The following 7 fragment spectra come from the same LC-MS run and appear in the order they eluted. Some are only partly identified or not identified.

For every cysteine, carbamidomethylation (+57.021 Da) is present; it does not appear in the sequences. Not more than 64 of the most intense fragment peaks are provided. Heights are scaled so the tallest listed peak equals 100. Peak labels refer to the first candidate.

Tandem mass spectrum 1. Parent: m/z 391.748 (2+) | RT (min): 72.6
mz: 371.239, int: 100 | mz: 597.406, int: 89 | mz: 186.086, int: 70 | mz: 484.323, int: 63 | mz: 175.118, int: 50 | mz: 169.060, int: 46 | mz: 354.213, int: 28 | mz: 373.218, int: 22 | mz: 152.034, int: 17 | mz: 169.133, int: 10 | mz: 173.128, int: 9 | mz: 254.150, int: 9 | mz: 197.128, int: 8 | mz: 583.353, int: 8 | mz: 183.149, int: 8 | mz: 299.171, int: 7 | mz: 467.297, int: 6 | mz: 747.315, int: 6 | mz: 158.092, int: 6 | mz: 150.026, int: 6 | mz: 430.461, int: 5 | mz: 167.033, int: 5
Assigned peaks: {"158.092": "a2", "169.060": "b2-NH3", "169.133": "PV-CO internal", "175.118": "y1", "186.086": "b2", "197.128": "PV internal", "299.171": "b3", "354.213": "y3-NH3", "371.239": "y3", "467.297": "y4-NH3", "484.323": "y4", "597.406": "y5"}
Leading candidate: GQILPVR
Probability correct: 90%
Alternatives: ANILPVR (confidence 5%)
More than one sequence is compatible with the scan.
Mods: none
Neutral mass: 781.481 Da

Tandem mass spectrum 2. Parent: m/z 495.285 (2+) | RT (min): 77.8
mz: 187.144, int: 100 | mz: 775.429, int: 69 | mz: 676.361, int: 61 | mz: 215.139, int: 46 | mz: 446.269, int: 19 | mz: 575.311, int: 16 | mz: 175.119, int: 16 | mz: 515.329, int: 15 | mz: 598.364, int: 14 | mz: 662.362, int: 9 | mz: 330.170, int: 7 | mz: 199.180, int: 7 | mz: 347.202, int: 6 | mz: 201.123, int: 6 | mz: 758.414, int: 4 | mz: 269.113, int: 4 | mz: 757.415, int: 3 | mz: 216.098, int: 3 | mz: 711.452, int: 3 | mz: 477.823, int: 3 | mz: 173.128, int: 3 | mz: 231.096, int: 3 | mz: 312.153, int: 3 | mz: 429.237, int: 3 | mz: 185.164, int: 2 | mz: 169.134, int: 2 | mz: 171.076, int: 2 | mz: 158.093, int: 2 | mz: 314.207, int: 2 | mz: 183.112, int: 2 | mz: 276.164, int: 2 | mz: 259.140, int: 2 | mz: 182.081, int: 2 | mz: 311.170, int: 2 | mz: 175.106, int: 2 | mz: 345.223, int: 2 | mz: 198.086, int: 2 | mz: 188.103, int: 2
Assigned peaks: {"158.093": "y1-NH3", "173.128": "VT-CO internal", "175.119": "y1", "183.112": "VT-H2O internal", "187.144": "a2", "201.123": "VT internal", "215.139": "b2", "231.096": "TE internal", "259.140": "y2-NH3", "276.164": "y2", "314.207": "b3", "330.170": "y6-NH3++", "347.202": "y3", "429.237": "VTEV internal", "446.269": "y4", "575.311": "y5", "676.361": "y6", "757.415": "y7-H2O", "775.429": "y7"}
Leading candidate: TLVTEVATR
Probability correct: 99%
Mods: none
Neutral mass: 988.555 Da

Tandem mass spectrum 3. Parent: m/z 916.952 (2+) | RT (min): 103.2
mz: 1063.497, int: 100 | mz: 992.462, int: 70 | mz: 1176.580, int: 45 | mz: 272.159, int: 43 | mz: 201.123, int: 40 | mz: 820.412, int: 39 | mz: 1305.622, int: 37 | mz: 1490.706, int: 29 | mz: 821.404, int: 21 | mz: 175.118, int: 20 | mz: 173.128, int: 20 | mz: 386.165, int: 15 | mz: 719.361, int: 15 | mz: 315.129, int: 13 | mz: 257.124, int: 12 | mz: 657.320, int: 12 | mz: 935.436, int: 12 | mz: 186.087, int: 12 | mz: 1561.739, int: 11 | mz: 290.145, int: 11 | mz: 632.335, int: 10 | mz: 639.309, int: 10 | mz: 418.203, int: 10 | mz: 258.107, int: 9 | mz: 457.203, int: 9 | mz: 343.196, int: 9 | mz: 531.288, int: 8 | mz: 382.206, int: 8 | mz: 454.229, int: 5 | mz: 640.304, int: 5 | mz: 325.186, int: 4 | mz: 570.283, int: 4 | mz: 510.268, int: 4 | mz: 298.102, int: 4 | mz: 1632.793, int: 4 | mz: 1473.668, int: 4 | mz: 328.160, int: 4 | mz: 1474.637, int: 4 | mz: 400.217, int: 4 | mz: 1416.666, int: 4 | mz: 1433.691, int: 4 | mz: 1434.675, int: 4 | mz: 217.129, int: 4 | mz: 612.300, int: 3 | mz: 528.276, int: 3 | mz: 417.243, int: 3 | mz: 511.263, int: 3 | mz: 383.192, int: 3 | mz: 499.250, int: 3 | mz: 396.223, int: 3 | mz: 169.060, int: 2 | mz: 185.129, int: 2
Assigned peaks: {"173.128": "a2", "185.129": "LA internal", "186.087": "GQ internal", "201.123": "b2", "257.124": "AGQ internal", "258.107": "QE internal", "272.159": "b3", "315.129": "GQE internal", "325.186": "b4-H2O", "343.196": "b4", "382.206": "b5-H2O", "400.217": "b5", "510.268": "b6-H2O", "528.276": "b6", "632.335": "y5", "639.309": "b7-H2O", "640.304": "b7-NH3", "657.320": "b7", "719.361": "y6", "820.412": "y7", "935.436": "y8", "992.462": "y9", "1063.497": "y10", "1176.580": "y11", "1305.622": "y12", "1416.666": "y13-NH3", "1433.691": "y13", "1473.668": "y14-NH3", "1490.706": "y14", "1561.739": "y15", "1632.793": "y16"}
Leading candidate: SLAAGQEIAGDTST(+27.99)LQDK
Probability correct: 25%
Neutral mass: 1831.889 Da

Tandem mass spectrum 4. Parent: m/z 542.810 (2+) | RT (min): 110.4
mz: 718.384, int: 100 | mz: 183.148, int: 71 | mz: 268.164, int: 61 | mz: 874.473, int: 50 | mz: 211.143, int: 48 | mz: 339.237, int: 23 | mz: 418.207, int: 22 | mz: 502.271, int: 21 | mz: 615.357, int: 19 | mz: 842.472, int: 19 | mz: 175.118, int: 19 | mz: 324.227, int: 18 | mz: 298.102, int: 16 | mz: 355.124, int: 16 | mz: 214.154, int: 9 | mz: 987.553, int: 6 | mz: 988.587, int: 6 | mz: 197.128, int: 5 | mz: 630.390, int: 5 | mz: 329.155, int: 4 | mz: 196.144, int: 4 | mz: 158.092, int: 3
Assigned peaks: {"158.092": "y1-NH3", "175.118": "y1", "183.148": "a2", "197.128": "VP internal", "211.143": "b2", "268.164": "b3", "418.207": "y3-NH3", "718.384": "y6", "874.473": "y8", "987.553": "y9"}
Leading candidate: PIGVPSVPYR
Probability correct: 85%
Mods: none
Neutral mass: 1083.605 Da

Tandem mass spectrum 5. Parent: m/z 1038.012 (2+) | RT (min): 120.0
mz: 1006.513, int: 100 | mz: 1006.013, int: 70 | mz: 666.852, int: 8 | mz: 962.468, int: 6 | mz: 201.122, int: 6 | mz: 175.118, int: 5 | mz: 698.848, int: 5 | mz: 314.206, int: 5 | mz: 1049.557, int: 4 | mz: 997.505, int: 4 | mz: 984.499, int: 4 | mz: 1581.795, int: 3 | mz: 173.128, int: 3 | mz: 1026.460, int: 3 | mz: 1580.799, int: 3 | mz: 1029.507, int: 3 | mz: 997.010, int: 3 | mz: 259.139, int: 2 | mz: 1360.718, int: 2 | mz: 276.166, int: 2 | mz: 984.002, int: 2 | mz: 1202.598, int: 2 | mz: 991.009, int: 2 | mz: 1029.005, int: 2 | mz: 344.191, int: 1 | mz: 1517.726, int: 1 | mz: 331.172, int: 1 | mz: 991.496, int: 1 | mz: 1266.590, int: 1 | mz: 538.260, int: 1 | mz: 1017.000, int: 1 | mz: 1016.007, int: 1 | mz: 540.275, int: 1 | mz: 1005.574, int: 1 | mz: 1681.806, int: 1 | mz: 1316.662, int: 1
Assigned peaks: -
Leading candidate: no confident match
Neutral mass: 2074.009 Da

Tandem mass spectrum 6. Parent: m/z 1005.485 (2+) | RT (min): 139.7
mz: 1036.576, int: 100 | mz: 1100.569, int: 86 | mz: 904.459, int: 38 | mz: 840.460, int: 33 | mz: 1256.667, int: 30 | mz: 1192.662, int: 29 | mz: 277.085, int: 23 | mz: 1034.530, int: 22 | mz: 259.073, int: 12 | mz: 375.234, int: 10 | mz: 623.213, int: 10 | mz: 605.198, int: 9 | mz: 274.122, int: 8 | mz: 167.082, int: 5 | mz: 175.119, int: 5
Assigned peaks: {"175.119": "y1", "259.073": "b2-H2O", "277.085": "b2", "375.234": "y3", "623.213": "b5-H2O", "904.459": "y8", "1100.569": "y10", "1256.667": "y12"}
Leading candidate: EM(+15.99)YNSLGVPVP(+15.99)GMVESIR
Probability correct: 25%
Alternatives: EM(+15.99)YNSLGVPVPGM(+15.99)VESIR (confidence 10%)
The fragments leave the site open.
Neutral mass: 2008.955 Da

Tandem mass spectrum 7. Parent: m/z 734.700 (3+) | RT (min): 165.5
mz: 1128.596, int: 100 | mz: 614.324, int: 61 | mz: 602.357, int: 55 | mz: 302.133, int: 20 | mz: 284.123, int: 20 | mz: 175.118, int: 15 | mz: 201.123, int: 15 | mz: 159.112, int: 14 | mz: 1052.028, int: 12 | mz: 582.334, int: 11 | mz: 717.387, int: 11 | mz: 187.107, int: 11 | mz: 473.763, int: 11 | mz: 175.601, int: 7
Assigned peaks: {"159.112": "a2", "175.118": "y1", "187.107": "b2", "201.123": "SL internal", "284.123": "b3-H2O", "302.133": "b3", "602.357": "y5", "717.387": "y6", "1128.596": "y10"}
Leading candidate: VSDLYDMIHPNSLN(+0.98)NLTVR
Probability correct: 85%
Alternatives: VSDLYDMIHPNSLNN(+0.98)LTVR (confidence 5%)
The fragments leave the site open.
Mods: deamidation on N14
Neutral mass: 2201.078 Da

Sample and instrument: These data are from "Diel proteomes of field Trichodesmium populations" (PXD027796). Sample conditions: organism: Trichodesmium; material: colonies of mixed morphology; setting: open ocean surface, subtropical Atlantic; extract: SDS protein extract, tryptic digest. The proteins had been digested by trypsin. The mass spectrometer was Q Exactive HF.